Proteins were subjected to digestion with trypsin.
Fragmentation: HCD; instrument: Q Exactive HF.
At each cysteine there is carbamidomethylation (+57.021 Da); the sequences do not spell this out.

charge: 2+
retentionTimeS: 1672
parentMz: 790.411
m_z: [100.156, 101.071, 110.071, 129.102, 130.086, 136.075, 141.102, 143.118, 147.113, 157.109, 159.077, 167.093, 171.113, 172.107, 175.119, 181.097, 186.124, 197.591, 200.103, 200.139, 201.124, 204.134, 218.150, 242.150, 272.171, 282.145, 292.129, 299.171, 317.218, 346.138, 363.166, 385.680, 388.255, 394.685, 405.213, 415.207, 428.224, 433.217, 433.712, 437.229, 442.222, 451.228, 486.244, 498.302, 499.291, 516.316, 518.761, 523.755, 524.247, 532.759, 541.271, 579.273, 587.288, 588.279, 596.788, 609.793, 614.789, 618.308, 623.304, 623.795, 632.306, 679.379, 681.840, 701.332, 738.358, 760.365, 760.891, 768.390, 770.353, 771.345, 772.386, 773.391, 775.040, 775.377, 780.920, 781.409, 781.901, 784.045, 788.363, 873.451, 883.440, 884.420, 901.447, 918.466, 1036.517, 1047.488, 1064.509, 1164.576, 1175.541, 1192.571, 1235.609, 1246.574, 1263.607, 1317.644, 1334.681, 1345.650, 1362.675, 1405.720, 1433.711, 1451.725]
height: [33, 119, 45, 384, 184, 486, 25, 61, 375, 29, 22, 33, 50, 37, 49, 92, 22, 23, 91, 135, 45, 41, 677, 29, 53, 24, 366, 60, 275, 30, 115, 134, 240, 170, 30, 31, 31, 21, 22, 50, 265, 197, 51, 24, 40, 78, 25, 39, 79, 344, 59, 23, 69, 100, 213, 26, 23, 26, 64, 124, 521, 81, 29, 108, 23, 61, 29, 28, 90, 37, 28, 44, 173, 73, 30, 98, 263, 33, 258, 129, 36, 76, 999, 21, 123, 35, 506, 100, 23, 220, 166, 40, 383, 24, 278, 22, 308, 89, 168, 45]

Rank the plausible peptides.
RGSNATNSLYQAVAK, confident

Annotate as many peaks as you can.
immonium Q at 101.071; y1-H2O at 129.102; y1-NH3 at 130.086; immonium Y at 136.075; internal AV-CO at 143.118; y1 at 147.113; internal AV at 171.113; internal QA-CO at 172.107; internal QA at 200.103; y2-H2O at 200.139; y2-NH3 at 201.124; y2 at 218.150; internal AVA at 242.150; internal YQ at 292.129; internal QAV at 299.171; y3 at 317.218; internal YQA at 363.166; b8-H2O²⁺ at 385.680; y4 at 388.255; b8²⁺ at 394.685; internal LYQ at 405.213; b4 at 415.207; b9-H2O²⁺ at 442.222; b9²⁺ at 451.228; b5 at 486.244; y5-NH3 at 499.291; y5 at 516.316; b10-H2O²⁺ at 523.755; b10-NH3²⁺ at 524.247; b10²⁺ at 532.759; b6 at 587.288; b11-NH3²⁺ at 588.279; b11²⁺ at 596.788; b12-H2O²⁺ at 623.304; b12-NH3²⁺ at 623.795; b12²⁺ at 632.306; y6 at 679.379; b13²⁺ at 681.840; b7 at 701.332; a8 at 760.365; b8-H2O at 770.353; prec-H2O²⁺ at 781.409; prec-NH3²⁺ at 781.901; b8 at 788.363; a9 at 873.451; b9-H2O at 883.440; b9-NH3 at 884.420; b9 at 901.447; a10 at 1036.517; b10-NH3 at 1047.488; b10 at 1064.509; a11 at 1164.576; b11-NH3 at 1175.541; b11 at 1192.571; a12 at 1235.609; b12-NH3 at 1246.574; b12 at 1263.607; a13 at 1334.681; b13-NH3 at 1345.650; b13 at 1362.675; a14 at 1405.720; b14 at 1433.711

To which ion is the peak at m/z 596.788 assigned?
Peak at m/z 596.788, assigned b11²⁺: the first 11 residues (RGSNATNSLYQ), charge 2+.

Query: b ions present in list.
b4, b5, b6, b7, b8, b9, b10, b11, b12, b13 and b14.

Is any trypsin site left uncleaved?
The missed-cleavage count is 1, with no cut after R1.